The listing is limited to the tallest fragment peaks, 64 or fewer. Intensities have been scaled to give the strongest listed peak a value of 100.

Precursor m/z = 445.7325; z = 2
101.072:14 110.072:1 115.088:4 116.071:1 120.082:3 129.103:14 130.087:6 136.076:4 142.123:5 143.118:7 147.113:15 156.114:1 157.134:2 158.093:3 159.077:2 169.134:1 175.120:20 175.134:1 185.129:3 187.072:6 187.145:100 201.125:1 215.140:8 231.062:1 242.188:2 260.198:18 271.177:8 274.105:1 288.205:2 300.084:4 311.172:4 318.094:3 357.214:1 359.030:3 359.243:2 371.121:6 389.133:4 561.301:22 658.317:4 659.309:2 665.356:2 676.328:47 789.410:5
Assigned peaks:
187.145,a2
676.328,y6
561.301,y5
175.120,y1
215.140,b2
271.177,y2-NH3
789.410,y7
300.084,int(DDS-H2O)
658.317,y6-H2O
389.133,int(DDSA)
185.129,int(AI)
158.093,y1-NH3
318.094,int(DDS)
659.309,y6-NH3
359.243,y3
288.205,y2
159.077,int(SA)
157.134,int(AI-CO)
231.062,int(DD)
274.105,int(DSA)
Leading candidate: TLDDSAIR
Match probability: 99%
Mods: none
Formula: C36H63N11O15
Monoisotopic mass: 889.4505 Da
Precursor error: -0.1 ppm
Intensity explained: 67%
Taxon: Neurospora crassa
Precursor neutral mass: 889.450 Da

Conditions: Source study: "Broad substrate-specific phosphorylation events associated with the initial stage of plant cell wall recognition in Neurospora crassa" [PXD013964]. Sample organism: Neurospora crassa. Recorded for this sample: strain: FGSC 2489; genotype: wild type; medium: Vogel's salts, pre-grown on 2% sucrose; treatment: D-xylose; dose: 2 mM; time: 2 minute. Cleavage enzyme: trypsin. The data come from Q Exactive.